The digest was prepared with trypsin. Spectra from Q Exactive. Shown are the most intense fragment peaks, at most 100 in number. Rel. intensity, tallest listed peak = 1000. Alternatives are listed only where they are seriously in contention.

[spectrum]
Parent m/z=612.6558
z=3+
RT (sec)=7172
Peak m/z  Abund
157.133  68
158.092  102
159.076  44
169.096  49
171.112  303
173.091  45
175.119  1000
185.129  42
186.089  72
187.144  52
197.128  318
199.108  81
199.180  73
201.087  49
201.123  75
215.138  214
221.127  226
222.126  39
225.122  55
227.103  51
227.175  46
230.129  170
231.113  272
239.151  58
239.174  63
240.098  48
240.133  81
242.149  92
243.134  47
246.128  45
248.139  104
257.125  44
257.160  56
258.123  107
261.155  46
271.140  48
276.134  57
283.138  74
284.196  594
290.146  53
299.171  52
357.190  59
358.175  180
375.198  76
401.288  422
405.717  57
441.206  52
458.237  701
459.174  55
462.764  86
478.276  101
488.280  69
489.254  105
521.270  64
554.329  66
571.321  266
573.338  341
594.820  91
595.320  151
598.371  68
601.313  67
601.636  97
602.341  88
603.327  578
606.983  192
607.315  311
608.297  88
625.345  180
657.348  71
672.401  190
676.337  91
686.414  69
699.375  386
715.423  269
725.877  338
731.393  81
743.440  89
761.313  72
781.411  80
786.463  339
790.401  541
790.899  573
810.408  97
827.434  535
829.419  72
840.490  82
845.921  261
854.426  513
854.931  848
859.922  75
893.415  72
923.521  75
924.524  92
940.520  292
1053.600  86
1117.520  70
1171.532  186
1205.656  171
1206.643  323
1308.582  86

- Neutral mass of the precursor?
  Subtract 1.00728 from the m/z and multiply the result by 3: 1834.946 Da.

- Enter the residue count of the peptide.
  It has 17 residues.

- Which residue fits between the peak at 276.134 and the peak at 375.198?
  The peaks are 99.064 apart, matching valine (V) with residue mass 99.068.

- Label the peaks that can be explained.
  158.092 y1-NH3
175.119 y1
248.139 a2
257.125 int AGQ
258.123 b2-H2O
276.134 b2
283.138 int GQP
357.190 b3-H2O
358.175 b3-NH3
375.198 b3
489.254 y4
594.820 y11-NH3++
602.341 y5
603.327 y11++
606.983 precursor-NH3+++
607.315 precursor-NH3+++ M+1
715.423 y6
731.393 y14++
786.463 y7
923.521 y8
1205.656 y11

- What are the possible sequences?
  QFVAGQPANHALLWGAR (90%)

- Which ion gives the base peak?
  The ion y1 accounts for m/z 175.119: the last residue (R), charge 1+.

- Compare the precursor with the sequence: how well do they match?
  Calculated m/z 612.6603 implies an error of -7.4 ppm.